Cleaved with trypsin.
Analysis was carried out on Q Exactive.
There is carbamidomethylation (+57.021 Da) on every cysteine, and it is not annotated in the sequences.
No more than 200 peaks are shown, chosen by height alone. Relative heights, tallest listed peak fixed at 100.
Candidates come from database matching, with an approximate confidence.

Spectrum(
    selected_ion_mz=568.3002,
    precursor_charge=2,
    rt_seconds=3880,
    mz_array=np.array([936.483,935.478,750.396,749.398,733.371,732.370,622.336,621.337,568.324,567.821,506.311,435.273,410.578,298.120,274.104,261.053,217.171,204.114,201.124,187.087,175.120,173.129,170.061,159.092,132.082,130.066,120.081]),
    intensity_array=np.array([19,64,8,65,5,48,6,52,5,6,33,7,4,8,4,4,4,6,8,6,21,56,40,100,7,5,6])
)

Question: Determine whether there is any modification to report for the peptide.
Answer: No, nothing to report.

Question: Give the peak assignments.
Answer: y1 +R (175.12), y3 +FL (435.27), y4 +A (506.31), y5 +D (621.34), y6 +Q (749.40), y7 +W (935.48), b2 +SL (201.12), y6-17 (732.37), a2 (173.13), immonium F (120.08), immonium W (159.09), y5 isotope (622.34), y6-17 isotope (733.37), y6 isotope (750.40), y7 isotope (936.48)

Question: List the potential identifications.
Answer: SLWQDAFLR (99%)

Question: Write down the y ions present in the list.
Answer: y1, y3, y4, y5, y6 and y7.